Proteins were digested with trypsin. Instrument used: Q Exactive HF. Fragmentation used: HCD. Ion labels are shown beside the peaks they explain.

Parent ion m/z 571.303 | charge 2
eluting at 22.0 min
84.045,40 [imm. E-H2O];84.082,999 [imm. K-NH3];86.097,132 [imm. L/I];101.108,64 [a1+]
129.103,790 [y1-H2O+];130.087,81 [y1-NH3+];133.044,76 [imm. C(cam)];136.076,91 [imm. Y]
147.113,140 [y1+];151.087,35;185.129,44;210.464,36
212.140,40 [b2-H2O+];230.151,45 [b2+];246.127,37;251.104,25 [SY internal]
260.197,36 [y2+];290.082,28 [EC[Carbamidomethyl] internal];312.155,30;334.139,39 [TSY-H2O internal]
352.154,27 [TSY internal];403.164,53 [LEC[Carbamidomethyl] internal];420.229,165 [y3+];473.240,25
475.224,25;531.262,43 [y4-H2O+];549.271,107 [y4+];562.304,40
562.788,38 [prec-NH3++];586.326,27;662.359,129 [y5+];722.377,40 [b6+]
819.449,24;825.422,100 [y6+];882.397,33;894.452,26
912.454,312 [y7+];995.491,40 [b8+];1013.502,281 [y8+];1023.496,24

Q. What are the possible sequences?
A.
1. KTSYLEC[Carbamidomethyl]IK (prob. 0.99)